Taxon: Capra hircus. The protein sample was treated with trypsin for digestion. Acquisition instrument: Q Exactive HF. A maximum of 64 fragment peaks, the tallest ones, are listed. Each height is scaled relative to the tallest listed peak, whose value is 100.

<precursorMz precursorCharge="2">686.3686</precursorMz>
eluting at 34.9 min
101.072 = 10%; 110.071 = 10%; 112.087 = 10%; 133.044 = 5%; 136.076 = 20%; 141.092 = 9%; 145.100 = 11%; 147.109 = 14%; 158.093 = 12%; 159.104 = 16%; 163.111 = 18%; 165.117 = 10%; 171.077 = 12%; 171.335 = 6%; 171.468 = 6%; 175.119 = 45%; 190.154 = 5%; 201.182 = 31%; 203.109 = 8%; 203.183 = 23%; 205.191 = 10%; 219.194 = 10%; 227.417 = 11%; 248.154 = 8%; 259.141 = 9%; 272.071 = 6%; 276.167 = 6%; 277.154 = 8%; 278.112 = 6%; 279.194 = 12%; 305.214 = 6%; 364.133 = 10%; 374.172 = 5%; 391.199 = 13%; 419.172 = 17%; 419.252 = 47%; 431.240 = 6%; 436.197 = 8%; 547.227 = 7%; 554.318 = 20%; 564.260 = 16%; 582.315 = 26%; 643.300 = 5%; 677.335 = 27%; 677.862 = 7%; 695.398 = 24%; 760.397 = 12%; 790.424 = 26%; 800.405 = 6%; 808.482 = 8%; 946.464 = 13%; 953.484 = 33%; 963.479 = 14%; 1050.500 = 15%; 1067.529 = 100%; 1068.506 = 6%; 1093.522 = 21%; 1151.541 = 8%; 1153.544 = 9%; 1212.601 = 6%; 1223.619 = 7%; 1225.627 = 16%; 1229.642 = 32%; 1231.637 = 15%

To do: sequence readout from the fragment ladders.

Precursor: m/z 686.3686; charge: 2+; neutral mass: 1370.723 Da.

The y series is read from the C-terminus and starts from water plus a proton (19.018):
y1 175.119: +156.101 = R
y2 276.167: +101.048 = T
y3 436.197: +160.030 = C(+57.02)
y4 564.260: +128.063 = Q
y5 677.335: +113.075 = L/I
y6 790.424: +113.089 = L/I
y7 953.484: +163.060 = Y
Delta (MH+ - last y): 418.25 = N with the terminal +304.21

b-ion ladder, read starting at the N-terminus, from a single proton (1.007):
b1 419.252: +418.245 = N with the terminal +304.21
b2 582.315: +163.063 = Y
b3 695.398: +113.083 = L/I
b4 808.482: +113.084 = L/I

The peptide matched here is (+304.21)-NYLLQC(+57.02)TR; its mass is calculated as 1370.728 Da. Telling L from I takes more than these masses.

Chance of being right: 0.99
Ions assigned: 419.252 b1 | 175.119 y1 | 953.484 y7 | 677.335 y5 | 582.315 b2 | 790.424 y6 | 695.398 b3 | 136.076 immonium Y | 554.318 a2 | 419.172 y3-NH3 | 564.260 y4 | 158.093 y1-NH3 | 112.087 immonium R-NH3 | 101.072 immonium Q | 259.141 y2-NH3 | 436.197 y3 | 808.482 b4 | 547.227 y4-NH3 | 677.862 precursor-NH3++ | 276.167 y2 | 305.214 whole tag | 133.044 immonium C(cam)